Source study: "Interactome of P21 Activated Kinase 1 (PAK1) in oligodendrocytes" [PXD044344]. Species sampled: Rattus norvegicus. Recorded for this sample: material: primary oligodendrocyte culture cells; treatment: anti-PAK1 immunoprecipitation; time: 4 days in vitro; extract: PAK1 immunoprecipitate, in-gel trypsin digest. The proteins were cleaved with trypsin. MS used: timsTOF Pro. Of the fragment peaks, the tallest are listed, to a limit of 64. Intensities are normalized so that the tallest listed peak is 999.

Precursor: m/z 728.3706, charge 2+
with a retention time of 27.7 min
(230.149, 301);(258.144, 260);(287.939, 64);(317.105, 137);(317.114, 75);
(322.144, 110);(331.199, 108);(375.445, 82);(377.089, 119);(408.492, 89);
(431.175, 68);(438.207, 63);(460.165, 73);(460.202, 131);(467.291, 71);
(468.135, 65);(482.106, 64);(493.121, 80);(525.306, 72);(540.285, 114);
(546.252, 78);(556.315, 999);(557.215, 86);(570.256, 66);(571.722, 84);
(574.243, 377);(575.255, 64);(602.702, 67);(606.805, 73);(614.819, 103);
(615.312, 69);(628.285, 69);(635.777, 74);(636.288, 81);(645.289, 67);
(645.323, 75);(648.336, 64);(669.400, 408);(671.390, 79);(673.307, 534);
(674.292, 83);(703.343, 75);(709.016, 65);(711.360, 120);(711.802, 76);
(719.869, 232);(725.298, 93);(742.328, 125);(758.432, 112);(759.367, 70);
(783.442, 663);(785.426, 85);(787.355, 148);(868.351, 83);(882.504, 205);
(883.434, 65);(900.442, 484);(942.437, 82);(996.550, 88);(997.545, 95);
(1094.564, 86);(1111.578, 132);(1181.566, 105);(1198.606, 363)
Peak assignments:
556.315  y5
783.442  y7
673.307  b6
900.442  b8
669.400  y6
574.243  b5
1198.606  y11
230.149  a2
258.144  b2
719.869  precursor-17(2+)
882.504  y8
787.355  b7
317.105  internal-SDN
1111.578  y10
460.202  b4
1181.566  y11-17
997.545  y9 isotope
996.550  y9
557.215  b5-17
1094.564  y10-17
546.252  a5
Rank 1: [+57.0215]-SLSDNVNLPQGVR, likely
Neutral mass: 1454.727 Da